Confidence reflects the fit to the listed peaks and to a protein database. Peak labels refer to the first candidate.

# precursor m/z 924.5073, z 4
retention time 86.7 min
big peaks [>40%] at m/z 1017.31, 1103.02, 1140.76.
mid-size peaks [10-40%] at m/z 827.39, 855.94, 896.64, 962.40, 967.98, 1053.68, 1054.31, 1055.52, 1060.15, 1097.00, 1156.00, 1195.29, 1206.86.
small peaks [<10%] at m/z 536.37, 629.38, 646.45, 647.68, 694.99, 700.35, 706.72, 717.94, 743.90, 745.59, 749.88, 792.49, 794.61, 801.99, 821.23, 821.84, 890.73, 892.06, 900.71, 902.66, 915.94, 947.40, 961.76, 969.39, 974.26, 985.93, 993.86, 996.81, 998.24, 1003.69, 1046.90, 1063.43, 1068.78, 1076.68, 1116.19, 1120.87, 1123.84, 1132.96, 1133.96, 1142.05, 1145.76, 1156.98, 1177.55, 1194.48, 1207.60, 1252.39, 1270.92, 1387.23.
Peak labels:
629.38 b5-H2O
890.73 y17²⁺
892.06 b15-H2O²⁺
967.98 y27³⁺
1017.31 y28³⁺
1053.68 y29-H2O³⁺
1103.02 y30³⁺
1123.84 y21²⁺
1156.00 y11
1156.98 y11 M+1
1206.86 b21²⁺
Candidate: IYIEQFEPDVSKHDVDAQIALKPLIDLALSVSK [strong]
Modifications: none
Elemental formula: C169H272N40O52
Cleavages seen: 7 of 32
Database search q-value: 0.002
Neutral mass: 3694.000 Da
Order not shown by the fragments: I1-I3, E4-Q5, E7-K12, H13-D16, A17-L21, P23-K33

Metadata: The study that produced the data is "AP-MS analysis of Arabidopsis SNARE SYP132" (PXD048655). The biological source of the sample is Arabidopsis thaliana. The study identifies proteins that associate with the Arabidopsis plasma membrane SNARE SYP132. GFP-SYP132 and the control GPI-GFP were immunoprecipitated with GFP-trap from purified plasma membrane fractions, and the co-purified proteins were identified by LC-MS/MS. The sample: material: plasma membrane fraction, GFP-trap co-immunoprecipitate. The sample was digested using trypsin. Acquired on LTQ Orbitrap Elite with CID. Expect fragment mass errors of up to 0.5 m/z.